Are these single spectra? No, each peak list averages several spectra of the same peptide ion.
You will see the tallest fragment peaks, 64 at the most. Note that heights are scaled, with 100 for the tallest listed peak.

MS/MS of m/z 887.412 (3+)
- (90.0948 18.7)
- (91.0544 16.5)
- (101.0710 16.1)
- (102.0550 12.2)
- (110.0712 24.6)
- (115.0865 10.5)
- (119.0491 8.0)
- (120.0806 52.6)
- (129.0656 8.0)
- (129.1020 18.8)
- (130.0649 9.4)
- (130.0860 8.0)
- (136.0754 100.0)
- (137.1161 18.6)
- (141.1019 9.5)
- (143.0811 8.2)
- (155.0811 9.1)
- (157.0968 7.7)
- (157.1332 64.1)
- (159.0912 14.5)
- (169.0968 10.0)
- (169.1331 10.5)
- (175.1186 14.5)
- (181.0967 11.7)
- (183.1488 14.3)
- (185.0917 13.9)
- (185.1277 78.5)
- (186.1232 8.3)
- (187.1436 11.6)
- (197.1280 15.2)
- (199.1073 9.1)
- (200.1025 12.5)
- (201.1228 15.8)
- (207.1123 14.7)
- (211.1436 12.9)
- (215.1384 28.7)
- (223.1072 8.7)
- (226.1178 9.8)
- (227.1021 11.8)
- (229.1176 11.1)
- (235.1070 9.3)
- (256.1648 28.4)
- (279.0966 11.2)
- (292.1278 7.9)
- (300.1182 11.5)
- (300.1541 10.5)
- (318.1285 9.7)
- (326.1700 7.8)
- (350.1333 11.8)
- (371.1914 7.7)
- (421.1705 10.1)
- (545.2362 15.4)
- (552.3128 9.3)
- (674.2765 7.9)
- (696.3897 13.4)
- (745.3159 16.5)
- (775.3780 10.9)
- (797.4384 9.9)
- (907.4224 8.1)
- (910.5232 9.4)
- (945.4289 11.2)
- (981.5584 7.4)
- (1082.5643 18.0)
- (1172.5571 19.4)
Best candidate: [+58.0055]-ALAAYDIAALMDYGGLSLAEAC[+57.0215]ER[+58.0055] 60%; or DGTNNNYSNNHGKEGLGGSLDLVER 15%
Peak identities (top candidate):
136.0754: imm Y
215.1384: a(2)
545.2362: y(9)-NH3++
102.0550: a(1)
907.4224: y(16)++

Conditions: The sample comes from Escherichia coli. The peptide ions were fragmented by HCD.